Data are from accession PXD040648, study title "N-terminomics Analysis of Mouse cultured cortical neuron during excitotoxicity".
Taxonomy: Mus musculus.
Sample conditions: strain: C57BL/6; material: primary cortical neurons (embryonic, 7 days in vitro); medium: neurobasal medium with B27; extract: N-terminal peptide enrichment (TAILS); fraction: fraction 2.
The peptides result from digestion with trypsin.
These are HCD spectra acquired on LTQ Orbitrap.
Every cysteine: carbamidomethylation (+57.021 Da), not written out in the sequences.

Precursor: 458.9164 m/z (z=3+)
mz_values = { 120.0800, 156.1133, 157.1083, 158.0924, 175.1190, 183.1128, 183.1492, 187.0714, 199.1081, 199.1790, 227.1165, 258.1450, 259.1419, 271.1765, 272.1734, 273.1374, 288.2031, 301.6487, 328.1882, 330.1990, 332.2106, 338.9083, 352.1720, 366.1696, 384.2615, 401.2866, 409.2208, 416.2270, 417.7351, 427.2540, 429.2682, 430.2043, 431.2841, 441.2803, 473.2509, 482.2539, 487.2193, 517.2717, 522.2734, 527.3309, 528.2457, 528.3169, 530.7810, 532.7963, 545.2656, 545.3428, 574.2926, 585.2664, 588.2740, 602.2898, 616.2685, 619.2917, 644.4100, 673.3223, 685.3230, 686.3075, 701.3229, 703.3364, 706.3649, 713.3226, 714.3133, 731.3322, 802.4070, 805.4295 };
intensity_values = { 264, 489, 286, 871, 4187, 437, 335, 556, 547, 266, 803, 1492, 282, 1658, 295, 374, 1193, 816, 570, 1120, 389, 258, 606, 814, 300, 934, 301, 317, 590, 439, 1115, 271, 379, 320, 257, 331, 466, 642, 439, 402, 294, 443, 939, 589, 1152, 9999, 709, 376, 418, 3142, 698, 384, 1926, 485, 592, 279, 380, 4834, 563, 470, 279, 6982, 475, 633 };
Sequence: (+28.03)-SRSGEGEVSGLLR, probability 0.90
Mods: dimethylation on the N-terminus
Molecular formula: C56H99N19O21
Theoretical neutral mass: 1373.7263 Da
Mass error: +0.8 ppm
Cleavages seen: 9 of 12
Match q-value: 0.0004
Source protein: Transcription intermediary factor 1-beta (Trim28, Q62318)
Observed mass: 1373.727 Da
Matched peaks:
| m/z | ion |
|---|---|
| 545.34 | y5 |
| 731.33 | b7 |
| 703.34 | a7 |
| 175.12 | y1 |
| 602.29 | b6 |
| 644.41 | y6 |
| 271.18 | y2-NH3 |
| 258.15 | internal-SGL |
| 288.20 | y2 |
| 545.27 | b5 |
| 401.29 | y3 |
| 158.09 | y1-NH3 |
| 301.65 | b6++ |
| 366.17 | b7++ |
| 574.29 | a6 |
| 517.27 | a5 |
| 187.07 | internal-GE |
| 713.32 | b7-H2O |
| 528.32 | y5-NH3 |
| 527.33 | y5-H2O |
| 585.27 | b6-NH3 |
| 273.14 | b5++ |
| 441.28 | y4-NH3 |
| 416.23 | b4 |
| 384.26 | y3-NH3 |
| 272.17 | b2 |
| 528.25 | b5-NH3 |
| 157.11 | y1-H2O |
| 430.20 | internal-RSGE |